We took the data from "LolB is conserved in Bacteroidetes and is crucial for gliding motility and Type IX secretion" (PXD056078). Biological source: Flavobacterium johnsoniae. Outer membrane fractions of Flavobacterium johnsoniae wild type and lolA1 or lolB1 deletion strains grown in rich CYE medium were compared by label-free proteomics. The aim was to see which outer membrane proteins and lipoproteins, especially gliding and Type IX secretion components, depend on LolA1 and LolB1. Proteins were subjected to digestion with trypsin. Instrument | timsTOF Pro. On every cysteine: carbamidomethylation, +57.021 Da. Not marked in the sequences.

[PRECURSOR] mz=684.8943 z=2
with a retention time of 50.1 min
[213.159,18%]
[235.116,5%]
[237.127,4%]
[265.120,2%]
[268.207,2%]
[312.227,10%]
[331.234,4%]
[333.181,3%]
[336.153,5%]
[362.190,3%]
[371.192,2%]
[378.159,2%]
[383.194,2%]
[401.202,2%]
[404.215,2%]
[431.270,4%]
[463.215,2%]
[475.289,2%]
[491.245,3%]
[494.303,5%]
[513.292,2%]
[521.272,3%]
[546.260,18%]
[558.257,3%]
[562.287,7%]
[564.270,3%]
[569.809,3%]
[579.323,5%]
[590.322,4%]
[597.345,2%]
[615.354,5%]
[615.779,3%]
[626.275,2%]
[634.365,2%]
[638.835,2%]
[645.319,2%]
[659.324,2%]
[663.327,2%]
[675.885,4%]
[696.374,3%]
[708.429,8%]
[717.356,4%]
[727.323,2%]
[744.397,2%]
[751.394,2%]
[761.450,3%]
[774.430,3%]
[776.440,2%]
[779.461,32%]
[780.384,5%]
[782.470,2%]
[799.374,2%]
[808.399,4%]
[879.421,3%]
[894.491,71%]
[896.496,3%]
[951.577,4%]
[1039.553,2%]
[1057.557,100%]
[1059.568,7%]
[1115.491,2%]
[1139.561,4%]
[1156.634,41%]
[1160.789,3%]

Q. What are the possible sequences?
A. VLVYDALTYALK 99%

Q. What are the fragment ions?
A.
| m/z | ion |
|---|---|
| 213.159 | b2 |
| 265.120 | int TY |
| 312.227 | b3 |
| 331.234 | y3 |
| 336.153 | int TYA |
| 401.202 | int DALT |
| 463.215 | int YDAL |
| 475.289 | b4 |
| 494.303 | y4 |
| 569.809 | y10-H2O^2 |
| 590.322 | b5 |
| 675.885 | precursor-H2O^2 |
| 708.429 | y6 |
| 761.450 | y7-H2O |
| 774.430 | b7 |
| 779.461 | y7 |
| 894.491 | y8 |
| 1039.553 | y9-H2O |
| 1057.557 | y9 |
| 1156.634 | y10 |

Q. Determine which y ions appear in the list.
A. y3, y4, y6, y7, y8, y9 and y10.